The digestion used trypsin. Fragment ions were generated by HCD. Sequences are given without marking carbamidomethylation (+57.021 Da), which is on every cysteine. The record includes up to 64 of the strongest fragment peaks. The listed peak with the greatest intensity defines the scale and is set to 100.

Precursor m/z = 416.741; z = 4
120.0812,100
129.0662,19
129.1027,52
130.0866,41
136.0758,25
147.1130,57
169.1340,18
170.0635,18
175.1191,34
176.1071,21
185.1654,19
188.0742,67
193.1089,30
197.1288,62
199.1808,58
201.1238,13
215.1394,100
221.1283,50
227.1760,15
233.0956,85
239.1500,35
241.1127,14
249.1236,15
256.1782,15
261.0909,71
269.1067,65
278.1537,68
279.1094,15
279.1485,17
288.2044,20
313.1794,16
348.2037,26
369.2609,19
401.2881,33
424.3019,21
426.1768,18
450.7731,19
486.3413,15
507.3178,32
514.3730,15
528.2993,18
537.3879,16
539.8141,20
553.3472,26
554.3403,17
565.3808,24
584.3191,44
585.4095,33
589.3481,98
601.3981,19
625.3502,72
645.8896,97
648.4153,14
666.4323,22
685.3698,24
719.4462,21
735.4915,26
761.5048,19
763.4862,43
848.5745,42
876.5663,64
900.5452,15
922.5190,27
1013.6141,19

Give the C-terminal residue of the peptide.
K (lysine).

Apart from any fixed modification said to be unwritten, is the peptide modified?
None.

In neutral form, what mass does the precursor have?
It comes to 1662.935 Da, via (m/z − 1.00728) × 4.

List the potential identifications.
MEIIVRPVTPIHMK (confidence 0.99)

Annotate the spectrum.
  147.1130 y1
  278.1537 y2
  528.2993 y4
  625.3502 y5
  313.1794 y5^2
  922.5190 y8
  539.8141 y9^2
  589.3481 y10^2
  645.8896 y11^2
  261.0909 b2
  129.1027 y1-18
  130.0866 y1-17
  233.0956 a2
  348.2037 int(PIH)
  369.2609 int(IVR)

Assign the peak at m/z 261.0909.
m/z 261.0909 corresponds to b2, i.e. the first 2 residues (ME), charge 1+.